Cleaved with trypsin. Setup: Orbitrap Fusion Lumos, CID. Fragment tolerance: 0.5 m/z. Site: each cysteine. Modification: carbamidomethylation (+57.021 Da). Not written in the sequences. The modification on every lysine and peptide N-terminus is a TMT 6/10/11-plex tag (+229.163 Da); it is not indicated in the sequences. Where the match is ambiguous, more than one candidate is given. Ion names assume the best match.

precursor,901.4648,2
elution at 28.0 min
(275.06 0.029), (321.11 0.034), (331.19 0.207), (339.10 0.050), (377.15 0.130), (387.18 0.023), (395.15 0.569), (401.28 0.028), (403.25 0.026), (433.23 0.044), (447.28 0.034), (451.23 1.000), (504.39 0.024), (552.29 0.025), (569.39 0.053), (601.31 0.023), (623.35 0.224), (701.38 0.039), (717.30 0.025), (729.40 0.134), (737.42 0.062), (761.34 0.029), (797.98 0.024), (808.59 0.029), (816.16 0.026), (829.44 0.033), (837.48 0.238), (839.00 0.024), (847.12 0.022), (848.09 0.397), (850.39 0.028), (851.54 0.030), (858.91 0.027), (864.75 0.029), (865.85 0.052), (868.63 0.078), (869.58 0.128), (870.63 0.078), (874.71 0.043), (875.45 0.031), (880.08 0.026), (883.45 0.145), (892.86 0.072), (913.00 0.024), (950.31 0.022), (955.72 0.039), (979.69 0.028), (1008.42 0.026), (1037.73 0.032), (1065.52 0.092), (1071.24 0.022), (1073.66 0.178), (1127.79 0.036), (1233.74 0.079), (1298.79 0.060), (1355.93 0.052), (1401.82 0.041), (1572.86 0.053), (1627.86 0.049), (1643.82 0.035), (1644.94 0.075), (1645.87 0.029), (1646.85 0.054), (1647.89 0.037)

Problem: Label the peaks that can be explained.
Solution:
- y6-NH3+, 623.35
- y11+, 1073.66
- b5+, 729.40
- a7+, 869.58
- b9+, 1065.52
- b11+, 1233.74
- y7+, 737.42
- y13+, 1298.79
- y5+, 569.39
- y14+, 1355.93
- b15+, 1627.86
- b13+, 1401.82
- a5+, 701.38
- b2+, 447.28
- y3+, 401.28
- y5-NH3+, 552.29
- b3+, 504.39

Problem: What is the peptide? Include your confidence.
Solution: {"GCGPQPAPAPAPAPER": "confident"}

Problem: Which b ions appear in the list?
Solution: b2, b3, b5, b9, b11, b13 and b15.